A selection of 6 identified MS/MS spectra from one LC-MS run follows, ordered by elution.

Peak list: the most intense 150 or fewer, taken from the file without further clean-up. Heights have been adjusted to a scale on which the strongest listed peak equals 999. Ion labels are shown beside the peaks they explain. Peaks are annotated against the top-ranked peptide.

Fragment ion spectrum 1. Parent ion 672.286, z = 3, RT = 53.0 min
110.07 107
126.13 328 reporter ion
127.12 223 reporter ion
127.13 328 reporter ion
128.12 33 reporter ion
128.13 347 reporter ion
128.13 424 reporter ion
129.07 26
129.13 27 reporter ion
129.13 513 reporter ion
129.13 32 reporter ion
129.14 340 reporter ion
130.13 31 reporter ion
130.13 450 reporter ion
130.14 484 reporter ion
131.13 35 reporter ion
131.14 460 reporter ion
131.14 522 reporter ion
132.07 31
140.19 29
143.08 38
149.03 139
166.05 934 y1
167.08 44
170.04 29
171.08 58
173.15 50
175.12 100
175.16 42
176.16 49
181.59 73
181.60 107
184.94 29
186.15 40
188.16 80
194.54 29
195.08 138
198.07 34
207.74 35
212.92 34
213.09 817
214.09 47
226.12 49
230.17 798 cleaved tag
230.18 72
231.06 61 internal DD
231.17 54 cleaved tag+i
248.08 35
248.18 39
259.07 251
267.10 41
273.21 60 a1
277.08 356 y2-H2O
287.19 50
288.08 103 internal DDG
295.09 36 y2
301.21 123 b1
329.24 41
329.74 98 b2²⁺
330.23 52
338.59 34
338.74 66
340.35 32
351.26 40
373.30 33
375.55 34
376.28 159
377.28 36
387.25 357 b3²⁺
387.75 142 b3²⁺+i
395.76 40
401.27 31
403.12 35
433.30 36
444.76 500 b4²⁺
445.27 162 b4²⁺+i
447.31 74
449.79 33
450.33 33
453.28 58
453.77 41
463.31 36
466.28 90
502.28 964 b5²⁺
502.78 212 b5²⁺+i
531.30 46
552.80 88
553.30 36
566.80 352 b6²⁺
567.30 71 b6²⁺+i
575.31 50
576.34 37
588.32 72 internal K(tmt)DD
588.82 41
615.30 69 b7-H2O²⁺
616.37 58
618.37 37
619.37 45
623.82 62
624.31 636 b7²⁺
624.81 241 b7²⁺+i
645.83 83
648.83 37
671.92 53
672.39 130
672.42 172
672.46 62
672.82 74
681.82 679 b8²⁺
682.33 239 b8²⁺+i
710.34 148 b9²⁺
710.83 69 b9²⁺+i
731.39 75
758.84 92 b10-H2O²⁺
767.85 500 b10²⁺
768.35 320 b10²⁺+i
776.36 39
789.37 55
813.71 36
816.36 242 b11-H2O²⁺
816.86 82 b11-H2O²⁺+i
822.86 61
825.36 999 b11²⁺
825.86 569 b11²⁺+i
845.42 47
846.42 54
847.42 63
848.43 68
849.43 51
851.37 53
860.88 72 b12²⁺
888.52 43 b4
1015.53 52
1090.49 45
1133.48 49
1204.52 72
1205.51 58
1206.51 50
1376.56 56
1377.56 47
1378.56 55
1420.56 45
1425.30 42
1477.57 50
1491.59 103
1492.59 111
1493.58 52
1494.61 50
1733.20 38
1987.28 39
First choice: (tmt)-AK(tmt)DDDEDDGDDAEM(ox)
Assignment confidence: confident, 99%

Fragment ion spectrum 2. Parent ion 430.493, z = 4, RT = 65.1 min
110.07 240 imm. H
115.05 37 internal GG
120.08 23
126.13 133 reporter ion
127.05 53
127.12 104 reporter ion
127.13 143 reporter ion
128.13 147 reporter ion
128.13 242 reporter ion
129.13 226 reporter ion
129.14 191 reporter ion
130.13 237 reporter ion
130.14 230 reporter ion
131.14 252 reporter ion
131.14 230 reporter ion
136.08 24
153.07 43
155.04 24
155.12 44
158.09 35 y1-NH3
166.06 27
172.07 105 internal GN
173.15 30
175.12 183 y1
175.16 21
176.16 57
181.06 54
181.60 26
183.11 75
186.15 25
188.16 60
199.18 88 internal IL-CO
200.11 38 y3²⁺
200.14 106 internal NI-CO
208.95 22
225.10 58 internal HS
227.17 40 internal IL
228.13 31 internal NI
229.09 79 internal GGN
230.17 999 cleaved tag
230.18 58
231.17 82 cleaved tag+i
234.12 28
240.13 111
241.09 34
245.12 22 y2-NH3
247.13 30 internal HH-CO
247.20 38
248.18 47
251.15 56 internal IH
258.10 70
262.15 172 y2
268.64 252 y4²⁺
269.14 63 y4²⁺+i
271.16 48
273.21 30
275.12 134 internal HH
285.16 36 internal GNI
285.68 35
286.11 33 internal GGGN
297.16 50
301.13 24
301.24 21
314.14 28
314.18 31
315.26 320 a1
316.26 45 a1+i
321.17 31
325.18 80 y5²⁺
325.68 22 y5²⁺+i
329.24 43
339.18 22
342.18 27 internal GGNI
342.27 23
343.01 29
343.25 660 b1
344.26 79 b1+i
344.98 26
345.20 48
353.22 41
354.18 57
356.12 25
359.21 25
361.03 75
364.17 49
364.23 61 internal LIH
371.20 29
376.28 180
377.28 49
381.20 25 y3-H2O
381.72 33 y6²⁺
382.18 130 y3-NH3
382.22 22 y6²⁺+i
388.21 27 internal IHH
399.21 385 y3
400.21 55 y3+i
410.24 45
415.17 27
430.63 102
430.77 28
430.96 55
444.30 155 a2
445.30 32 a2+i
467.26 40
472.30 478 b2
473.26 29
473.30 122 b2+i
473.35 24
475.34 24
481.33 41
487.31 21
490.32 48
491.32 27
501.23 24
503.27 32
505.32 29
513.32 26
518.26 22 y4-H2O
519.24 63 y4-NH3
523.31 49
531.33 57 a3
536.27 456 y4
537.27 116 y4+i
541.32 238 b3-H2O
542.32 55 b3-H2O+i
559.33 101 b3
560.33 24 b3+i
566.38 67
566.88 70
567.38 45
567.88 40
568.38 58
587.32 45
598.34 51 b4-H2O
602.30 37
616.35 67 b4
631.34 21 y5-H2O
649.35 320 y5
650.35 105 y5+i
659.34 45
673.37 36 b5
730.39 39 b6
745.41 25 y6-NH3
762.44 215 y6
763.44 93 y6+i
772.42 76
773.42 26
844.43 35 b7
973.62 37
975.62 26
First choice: (tmt)-IESGGGNILIHHSR
Assignment confidence: confident, 99%

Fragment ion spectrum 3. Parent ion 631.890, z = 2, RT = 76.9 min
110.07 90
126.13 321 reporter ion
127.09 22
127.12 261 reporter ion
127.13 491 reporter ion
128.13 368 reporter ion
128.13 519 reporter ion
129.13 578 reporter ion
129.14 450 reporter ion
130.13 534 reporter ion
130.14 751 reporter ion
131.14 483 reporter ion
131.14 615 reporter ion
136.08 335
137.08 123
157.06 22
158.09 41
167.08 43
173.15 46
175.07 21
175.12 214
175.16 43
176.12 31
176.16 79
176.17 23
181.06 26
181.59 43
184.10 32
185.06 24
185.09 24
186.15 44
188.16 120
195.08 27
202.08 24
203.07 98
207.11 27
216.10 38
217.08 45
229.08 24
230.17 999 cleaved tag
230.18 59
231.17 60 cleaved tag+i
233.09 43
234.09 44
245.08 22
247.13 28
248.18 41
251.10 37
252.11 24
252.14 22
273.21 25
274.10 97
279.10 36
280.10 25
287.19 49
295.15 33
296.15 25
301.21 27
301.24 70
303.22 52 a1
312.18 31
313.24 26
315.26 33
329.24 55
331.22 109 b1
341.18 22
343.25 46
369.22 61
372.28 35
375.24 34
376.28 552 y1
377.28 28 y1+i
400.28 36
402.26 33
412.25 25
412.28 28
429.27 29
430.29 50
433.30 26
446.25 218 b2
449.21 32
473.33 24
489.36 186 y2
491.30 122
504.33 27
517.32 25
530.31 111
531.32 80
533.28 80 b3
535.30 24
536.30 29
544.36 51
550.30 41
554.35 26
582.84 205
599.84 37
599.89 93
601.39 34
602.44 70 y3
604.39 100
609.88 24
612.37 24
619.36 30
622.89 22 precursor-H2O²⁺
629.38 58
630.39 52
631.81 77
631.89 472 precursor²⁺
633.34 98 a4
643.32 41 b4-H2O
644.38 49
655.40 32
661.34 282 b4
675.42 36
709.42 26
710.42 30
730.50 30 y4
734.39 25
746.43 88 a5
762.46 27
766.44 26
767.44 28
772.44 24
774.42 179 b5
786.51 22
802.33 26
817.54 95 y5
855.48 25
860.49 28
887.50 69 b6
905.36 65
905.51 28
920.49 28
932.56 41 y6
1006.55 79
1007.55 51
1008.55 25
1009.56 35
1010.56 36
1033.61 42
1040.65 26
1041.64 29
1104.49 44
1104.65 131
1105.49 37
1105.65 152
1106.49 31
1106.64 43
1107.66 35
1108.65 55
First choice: (tmt)-TDSQILK(tmt)
Assignment confidence: confident, 99%

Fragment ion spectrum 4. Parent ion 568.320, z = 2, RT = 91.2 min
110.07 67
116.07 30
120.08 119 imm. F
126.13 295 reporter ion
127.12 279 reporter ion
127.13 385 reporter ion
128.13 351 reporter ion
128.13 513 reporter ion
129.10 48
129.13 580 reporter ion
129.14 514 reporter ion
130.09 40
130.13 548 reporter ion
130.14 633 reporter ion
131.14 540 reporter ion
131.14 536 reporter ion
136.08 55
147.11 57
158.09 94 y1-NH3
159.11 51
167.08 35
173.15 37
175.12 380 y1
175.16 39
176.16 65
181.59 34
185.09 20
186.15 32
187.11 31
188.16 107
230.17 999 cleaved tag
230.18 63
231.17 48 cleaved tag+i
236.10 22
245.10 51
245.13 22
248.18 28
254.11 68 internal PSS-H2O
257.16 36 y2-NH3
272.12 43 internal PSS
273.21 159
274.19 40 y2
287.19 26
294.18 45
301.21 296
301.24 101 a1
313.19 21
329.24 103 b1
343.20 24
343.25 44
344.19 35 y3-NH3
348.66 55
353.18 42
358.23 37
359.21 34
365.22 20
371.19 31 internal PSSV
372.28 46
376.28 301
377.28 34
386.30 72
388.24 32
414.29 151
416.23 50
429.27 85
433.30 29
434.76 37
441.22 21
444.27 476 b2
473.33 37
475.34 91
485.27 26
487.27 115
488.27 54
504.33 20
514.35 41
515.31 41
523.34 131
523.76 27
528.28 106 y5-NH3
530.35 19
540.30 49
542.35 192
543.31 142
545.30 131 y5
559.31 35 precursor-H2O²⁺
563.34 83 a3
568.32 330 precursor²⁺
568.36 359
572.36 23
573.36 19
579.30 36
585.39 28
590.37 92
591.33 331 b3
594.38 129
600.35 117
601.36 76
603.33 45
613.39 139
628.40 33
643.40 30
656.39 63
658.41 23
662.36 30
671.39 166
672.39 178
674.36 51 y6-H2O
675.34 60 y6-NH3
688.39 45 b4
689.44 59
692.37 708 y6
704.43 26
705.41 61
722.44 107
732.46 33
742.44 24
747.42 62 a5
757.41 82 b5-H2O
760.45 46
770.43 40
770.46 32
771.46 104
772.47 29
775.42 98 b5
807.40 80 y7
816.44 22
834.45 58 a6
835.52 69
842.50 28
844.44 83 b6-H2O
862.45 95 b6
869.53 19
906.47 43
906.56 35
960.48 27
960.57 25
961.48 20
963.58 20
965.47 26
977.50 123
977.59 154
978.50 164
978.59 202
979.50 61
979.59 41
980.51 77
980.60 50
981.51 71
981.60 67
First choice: (tmt)-VDFPSSVR
Assignment confidence: confident, 99%

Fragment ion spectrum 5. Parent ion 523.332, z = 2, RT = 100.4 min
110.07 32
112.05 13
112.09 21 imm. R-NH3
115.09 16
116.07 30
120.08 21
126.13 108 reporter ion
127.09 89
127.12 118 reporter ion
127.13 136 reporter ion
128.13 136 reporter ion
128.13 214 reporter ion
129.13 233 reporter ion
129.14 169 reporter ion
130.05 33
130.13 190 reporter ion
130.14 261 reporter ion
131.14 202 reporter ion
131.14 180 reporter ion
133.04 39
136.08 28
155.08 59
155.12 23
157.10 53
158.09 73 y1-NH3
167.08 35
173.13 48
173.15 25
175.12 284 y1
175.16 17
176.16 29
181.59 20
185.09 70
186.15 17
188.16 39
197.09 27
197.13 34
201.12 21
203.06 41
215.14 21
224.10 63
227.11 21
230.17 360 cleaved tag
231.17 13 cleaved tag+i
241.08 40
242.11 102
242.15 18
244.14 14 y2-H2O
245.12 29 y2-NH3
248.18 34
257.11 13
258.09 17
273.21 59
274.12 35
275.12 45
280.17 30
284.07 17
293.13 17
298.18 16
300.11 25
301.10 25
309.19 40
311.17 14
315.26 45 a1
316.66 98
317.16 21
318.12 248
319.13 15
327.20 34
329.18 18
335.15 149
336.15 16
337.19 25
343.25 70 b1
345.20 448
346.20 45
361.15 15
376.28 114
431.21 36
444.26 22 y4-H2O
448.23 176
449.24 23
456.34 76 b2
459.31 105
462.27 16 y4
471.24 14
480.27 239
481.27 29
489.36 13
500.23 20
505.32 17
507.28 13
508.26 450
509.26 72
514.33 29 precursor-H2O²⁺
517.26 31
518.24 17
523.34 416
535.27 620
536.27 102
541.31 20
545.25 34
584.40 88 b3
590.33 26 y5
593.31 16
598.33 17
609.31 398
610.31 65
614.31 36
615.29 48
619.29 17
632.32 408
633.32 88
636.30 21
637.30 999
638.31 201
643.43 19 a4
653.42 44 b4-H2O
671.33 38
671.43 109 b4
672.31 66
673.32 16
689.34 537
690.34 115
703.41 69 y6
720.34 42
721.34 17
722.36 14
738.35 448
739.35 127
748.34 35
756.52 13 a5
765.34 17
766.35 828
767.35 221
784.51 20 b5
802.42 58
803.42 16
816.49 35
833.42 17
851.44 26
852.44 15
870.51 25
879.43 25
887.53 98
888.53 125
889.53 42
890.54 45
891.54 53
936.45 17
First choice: (tmt)-LLQSLSR
Assignment confidence: probable, 90%
Another precursor seems to contribute: (tmt)-DYEEIGPSIC(cam)R [z=3] - y2 335.15, y3 448.23, b2 508.26, y4 535.27, y5 632.32, b3 637.30, y6 689.34, b4 766.35, y7 802.42, b5 879.43, b6 936.45

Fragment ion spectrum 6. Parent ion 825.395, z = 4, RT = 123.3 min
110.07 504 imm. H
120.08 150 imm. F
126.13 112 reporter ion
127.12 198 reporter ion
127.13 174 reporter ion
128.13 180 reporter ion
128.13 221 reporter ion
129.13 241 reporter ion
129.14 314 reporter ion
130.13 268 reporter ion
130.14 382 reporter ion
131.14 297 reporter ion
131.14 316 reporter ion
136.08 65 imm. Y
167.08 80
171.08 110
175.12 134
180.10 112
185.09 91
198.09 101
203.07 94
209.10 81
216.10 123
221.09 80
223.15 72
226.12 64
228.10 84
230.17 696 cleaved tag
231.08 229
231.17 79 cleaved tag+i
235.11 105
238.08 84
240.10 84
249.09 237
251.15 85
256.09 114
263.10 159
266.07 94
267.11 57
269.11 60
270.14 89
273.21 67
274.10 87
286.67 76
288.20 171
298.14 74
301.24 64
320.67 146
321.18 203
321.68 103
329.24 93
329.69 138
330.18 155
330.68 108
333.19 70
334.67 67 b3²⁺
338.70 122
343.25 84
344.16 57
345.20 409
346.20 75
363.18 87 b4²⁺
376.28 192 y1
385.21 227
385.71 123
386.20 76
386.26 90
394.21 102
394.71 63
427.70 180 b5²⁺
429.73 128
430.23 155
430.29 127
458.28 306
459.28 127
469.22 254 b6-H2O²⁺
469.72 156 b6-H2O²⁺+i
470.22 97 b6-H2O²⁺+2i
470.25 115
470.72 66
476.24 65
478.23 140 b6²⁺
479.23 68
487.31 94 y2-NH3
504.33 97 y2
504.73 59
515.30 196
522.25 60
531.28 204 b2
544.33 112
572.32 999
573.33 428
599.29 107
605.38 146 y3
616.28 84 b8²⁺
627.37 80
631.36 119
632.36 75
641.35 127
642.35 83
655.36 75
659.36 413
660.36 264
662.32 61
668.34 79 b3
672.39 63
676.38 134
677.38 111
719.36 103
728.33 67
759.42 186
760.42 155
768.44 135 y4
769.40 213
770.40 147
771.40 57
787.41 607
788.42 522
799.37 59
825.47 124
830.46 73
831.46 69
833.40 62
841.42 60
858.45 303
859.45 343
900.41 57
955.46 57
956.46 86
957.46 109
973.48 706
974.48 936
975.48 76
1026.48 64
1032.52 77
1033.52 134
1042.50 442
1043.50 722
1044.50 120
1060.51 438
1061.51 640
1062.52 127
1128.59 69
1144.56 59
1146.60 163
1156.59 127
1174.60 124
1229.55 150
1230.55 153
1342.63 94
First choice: (tmt)-WDHGETFEC(cam)AVMHEALHNHYTQK(tmt)
Assignment confidence: probable, 90%
Another precursor seems to contribute: (tmt)-VGEGM(ox)NM(ox)GSDFDVFAHITNNTAEEHTGR [z=4] - y1 175.12, y3 333.19, b2 386.26, y4 470.25, b3 515.30, b4 572.32, y5 599.29, b5 719.36, y6 728.33, y7 799.37, b6 833.40, y8 900.41, y11 1229.55, y12 1342.63

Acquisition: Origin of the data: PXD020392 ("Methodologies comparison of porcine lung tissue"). The sample is from Sus scrofa domesticus. Recorded for this sample: material: lung tissue; tmt mix: control and hydrogen sulfide inhalation lung samples; fraction: fraction 4. The proteins had been digested by trypsin. Setup: Orbitrap Fusion Lumos, HCD.